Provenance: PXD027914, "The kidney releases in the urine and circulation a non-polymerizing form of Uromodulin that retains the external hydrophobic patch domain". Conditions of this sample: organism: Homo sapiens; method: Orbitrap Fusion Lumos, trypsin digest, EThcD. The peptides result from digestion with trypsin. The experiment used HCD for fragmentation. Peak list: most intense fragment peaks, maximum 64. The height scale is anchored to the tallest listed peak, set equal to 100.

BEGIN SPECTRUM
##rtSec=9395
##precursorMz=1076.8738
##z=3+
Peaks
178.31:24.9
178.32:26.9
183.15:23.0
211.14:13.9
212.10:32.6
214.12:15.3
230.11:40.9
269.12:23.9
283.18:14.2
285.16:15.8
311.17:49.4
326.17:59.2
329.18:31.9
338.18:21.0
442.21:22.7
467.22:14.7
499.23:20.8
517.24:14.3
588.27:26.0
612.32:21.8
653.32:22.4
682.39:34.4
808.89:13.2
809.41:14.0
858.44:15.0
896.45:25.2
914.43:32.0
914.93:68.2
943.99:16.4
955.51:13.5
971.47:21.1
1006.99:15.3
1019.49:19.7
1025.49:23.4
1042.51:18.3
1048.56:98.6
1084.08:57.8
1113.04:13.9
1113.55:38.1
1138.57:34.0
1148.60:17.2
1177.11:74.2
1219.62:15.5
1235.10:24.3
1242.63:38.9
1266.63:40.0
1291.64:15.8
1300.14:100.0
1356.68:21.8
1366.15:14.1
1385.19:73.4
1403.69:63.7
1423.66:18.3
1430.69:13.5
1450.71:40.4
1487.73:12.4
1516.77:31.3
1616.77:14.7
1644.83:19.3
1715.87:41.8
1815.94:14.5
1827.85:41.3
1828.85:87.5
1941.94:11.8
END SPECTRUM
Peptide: GATVMGIDMGEAPLAVAQLHQLESGVSVEYR (99%)
Modified residues: none
Monoisotopic mass: 3227.5955 Da
Precursor error: +1.3 ppm
Intensity explained: 60%
Bond coverage: 22 of 30
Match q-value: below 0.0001
Order taken from the database: G1-T3, P13-V16, G25-V26, S27-V28, Y30-R31
Annotated peaks: 183.15 is int PL-CO; 211.14 is int PL; 212.10 is b3-H2O; 230.11 is b3; 311.17 is b4-H2O; 329.18 is b4; 338.18 is y2; 442.21 is b5-H2O; 467.22 is y3; 499.23 is b6-H2O; 517.24 is b6; 612.32 is b7-H2O; 653.32 is y5; 809.41 is y7; 858.44 is y15++; 896.45 is y8; 1025.49 is y9; 1048.56 is y19++; 1084.08 is y20++; 1138.57 is y10; 1148.60 is y21++; 1177.11 is y22++; 1242.63 is y23++; 1266.63 is y11; 1291.64 is y24-NH3++; 1300.14 is y24++; 1356.68 is y25++; 1385.19 is y26++; 1403.69 is y12; 1450.71 is y27++; 1516.77 is y13; 1644.83 is y14; 1715.87 is y15